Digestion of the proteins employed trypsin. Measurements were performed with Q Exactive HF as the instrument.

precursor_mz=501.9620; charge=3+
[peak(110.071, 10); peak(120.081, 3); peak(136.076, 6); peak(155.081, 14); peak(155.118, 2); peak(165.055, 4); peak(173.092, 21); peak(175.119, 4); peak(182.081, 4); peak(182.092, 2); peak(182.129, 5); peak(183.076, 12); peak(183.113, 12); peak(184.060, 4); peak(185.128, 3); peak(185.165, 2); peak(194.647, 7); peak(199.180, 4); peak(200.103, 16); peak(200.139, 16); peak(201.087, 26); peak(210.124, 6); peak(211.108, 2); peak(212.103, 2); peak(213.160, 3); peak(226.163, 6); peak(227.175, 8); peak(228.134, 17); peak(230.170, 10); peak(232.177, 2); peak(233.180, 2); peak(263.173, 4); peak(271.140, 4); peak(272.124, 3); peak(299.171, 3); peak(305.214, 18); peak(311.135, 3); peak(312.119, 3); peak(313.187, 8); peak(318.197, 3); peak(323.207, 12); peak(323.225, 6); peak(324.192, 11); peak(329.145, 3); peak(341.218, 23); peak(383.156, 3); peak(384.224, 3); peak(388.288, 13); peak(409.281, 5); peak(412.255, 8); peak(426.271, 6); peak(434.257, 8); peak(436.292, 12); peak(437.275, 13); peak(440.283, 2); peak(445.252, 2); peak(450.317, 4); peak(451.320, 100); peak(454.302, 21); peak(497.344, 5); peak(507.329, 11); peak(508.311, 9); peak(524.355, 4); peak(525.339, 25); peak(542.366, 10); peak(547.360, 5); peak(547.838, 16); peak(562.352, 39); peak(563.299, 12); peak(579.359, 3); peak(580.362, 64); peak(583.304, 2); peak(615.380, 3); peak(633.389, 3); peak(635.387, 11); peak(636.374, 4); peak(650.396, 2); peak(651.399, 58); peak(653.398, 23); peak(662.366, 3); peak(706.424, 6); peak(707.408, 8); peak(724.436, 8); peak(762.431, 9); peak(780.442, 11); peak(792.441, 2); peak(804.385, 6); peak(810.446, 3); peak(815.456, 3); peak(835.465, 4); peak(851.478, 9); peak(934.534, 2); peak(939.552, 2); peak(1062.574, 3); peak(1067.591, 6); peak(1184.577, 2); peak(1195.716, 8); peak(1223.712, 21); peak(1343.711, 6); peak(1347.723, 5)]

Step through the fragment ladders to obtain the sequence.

In neutral form, the 3+ precursor at m/z 501.9620 has a mass of 1502.864 Da.

In the y series, reading runs from the C-terminus and begins at water plus a proton (19.018):
y1 451.320: +432.302 = K(+304.21)
y2 580.362: +129.042 = E
y3 651.399: +71.037 = A
y4 780.442: +129.043 = E
y5 851.478: +71.036 = A
Difference between MH+ and the last y ion: 652.39 = a stretch of undetermined residues

With a proton (1.007) as the starting point, the b ladder from the N-terminus reads:
b2 228.134: +227.127 = a gap, perhaps A + R, or L/I + N, or Q + V
b3 341.218: +113.084 = L/I
b4 454.302: +113.084 = L/I
b5 525.339: +71.037 = A
b6 653.398: +128.059 = Q
b7 724.436: +71.038 = A

Result: (227.127 Da)LLAQAEAEK[TMTpro], incomplete where a mass is shown. L stands for leucine or isoleucine, which have the same mass.

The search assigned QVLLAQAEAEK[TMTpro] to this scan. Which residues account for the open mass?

227.127 = QV (calculated 227.127)
Whole peptide: calculated 1502.863 Da, measured 1502.864.

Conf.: 0.99
Matched peaks: 173.092 [int(AE-CO)], 183.076 [int(AE-H2O)], 185.128 [int(LA)], 185.165 [int(VL-CO)], 199.180 [int(LL-CO)], 200.103 [int(AQ)], 200.139 [a2+], 201.087 [int(AE)], 210.124 [b2-H2O+], 211.108 [b2-NH3+], 213.160 [int(VL)], 226.163 [y1++], 227.175 [int(LL)], 228.134 [b2+], 271.140 [int(AQA)], 272.124 [int(AEA)], 305.214 [whole tag], 311.135 [int(QAE-H2O)], 313.187 [int(LAQ)], 323.207 [b3-H2O+], 324.192 [b3-NH3+], 329.145 [int(QAE)], 341.218 [b3+], 384.224 [int(LAQA)], 426.271 [int(LLAQ)], 436.292 [b4-H2O+], 437.275 [b4-NH3+], 451.320 [y1+], 454.302 [b4+], 497.344 [a5+], 507.329 [b5-H2O+], 508.311 [b5-NH3+], 525.339 [b5+], 562.352 [y2-H2O+], 580.362 [y2+], 633.389 [y3-H2O+], 635.387 [b6-H2O+], 636.374 [b6-NH3+], 651.399 [y3+], 653.398 [b6+], 706.424 [b7-H2O+], 707.408 [b7-NH3+], 724.436 [b7+], 762.431 [y4-H2O+], 780.442 [y4+], 835.465 [b8-H2O+], 851.478 [y5+]